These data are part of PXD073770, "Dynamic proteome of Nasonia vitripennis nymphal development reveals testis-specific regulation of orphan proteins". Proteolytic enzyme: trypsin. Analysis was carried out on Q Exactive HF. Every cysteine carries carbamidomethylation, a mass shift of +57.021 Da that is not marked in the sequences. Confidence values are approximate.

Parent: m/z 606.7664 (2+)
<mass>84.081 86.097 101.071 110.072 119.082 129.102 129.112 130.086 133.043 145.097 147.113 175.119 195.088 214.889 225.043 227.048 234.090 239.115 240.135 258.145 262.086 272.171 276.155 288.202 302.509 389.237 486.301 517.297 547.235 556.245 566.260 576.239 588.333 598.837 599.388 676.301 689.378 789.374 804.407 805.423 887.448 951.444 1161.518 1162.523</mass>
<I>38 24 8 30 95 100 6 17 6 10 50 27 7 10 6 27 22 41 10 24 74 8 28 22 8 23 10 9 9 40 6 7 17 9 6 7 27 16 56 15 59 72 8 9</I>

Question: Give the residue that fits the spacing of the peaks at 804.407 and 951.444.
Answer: They sit 147.037 apart, and that matches methionine (M) with oxidation (residue mass 147.035).

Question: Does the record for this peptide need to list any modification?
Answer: Yes. Modification(s): oxidation on M3.

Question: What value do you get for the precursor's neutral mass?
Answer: 1211.518 Da, the result of (m/z minus 1.00728) times 2.

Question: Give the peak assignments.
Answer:
y1+ +K: 147.113
y2+ +E: 276.155
y3+ +I: 389.237
y4+ +Q: 517.297
y5+ +A: 588.333
y6+ +T: 689.378
y7+ +D: 804.407
y8+ +M[Oxidation]: 951.444
y9++ +C: 556.245
b2+ +TC: 262.086
y1-H2O+: 129.102
y1-NH3+: 130.086
y2-H2O+: 258.145
y8-CH4SO+: 887.448
y9-H2O++: 547.235
a2+: 234.090
K-NH3 immonium: 84.081
L/I immonium: 86.097
Q immonium: 101.071
C(cam) immonium: 133.043

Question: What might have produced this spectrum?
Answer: {"TCM[Oxidation]DTAQIEK": 0.99}

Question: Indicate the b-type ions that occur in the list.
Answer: b2.